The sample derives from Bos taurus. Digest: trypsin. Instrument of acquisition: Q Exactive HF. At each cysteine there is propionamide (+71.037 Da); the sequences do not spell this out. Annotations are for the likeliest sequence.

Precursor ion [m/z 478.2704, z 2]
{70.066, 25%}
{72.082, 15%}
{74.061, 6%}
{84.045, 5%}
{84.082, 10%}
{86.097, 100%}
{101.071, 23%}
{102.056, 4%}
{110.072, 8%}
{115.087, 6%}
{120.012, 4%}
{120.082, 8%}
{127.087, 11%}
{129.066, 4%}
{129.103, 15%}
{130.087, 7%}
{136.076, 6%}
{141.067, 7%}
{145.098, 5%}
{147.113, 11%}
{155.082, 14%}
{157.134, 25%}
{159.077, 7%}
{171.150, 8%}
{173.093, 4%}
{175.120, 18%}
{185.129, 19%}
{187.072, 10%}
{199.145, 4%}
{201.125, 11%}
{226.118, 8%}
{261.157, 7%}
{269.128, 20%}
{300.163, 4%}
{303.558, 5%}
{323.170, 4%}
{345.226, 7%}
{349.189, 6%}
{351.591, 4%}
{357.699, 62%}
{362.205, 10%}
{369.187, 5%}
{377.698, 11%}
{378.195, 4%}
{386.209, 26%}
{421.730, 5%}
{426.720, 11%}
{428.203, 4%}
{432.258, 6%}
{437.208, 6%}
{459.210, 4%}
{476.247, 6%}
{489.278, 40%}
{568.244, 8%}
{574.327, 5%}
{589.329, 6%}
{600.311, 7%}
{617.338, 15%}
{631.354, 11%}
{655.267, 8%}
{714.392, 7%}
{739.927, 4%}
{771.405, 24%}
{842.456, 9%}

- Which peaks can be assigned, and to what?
  y1 +R: 175.120
y3 +GL: 345.226
y4 +S: 432.258
y5 +G: 489.278
y6 +Q: 617.338
y7 +P: 714.392
y7++: 357.699
y8 +G: 771.405
y8++: 386.209
y9 +A: 842.456
y9++: 421.730
b2 +LA: 185.129
y6-NH3: 600.311
y6-H2O++: 300.163
y7-NH3++: 349.189
y8-NH3++: 377.698
a2: 157.134
internal GP-CO: 127.087
internal AG: 129.066
internal GP: 155.082
internal PQ: 226.118
Imm-P: 70.066
Imm-Q-NH3: 84.045
Imm-L/I: 86.097
Imm-Q: 101.071

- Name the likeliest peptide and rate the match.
  LAGPQGSGLR
Match confidence: 99%
Lower-ranked matches: none in contention

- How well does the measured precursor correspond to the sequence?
  Theoretical m/z = 478.2696, thus error = +1.6 ppm.